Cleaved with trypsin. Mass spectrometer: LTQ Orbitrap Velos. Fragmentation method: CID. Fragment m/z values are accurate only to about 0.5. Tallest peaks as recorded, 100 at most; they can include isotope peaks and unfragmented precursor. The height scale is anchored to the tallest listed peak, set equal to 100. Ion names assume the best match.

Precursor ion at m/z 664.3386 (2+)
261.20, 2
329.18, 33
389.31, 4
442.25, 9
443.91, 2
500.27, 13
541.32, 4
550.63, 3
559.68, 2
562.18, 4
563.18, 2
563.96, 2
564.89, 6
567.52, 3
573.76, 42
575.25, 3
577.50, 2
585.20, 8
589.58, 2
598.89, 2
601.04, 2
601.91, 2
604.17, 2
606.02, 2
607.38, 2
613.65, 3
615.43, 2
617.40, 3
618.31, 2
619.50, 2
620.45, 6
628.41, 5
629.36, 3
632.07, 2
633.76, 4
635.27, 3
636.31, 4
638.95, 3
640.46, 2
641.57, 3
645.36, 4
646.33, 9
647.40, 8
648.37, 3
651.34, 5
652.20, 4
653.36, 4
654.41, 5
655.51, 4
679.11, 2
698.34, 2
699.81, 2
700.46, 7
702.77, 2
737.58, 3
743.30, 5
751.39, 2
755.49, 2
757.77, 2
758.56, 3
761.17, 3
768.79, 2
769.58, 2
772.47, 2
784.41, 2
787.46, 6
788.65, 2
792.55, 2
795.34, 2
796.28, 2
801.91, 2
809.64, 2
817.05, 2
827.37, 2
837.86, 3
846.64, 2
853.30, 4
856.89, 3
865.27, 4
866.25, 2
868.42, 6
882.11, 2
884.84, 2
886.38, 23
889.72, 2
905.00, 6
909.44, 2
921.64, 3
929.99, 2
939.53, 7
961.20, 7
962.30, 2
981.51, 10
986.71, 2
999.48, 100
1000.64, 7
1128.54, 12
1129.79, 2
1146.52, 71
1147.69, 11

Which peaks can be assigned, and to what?
329.18 [y2 +FY], 442.25 [y3 +L], 541.32 [y4 +V], 628.41 [y5 +S], 743.30 [y6 +D], 939.53 [y8 +PV], 389.31 [b4], 585.20 [b6 +PV], 700.46 [b7 +D], 787.46 [b8 +S], 886.38 [b9 +V], 999.48 [b10 +L], 1146.52 [b11 +F], 868.42 [b9-H2O], 981.51 [b10-H2O], 1128.54 [b11-H2O], 788.65 [b8 13C], 1000.64 [b10 13C], 1147.69 [b11 13C]

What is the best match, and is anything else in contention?
* MLGSPVDSVLFY (high, 99%)

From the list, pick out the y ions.
y2, y3, y4, y5, y6 and y8.

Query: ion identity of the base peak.
It is b10 at m/z 999.48: the first 10 residues (MLGSPVDSVL), charge 1+.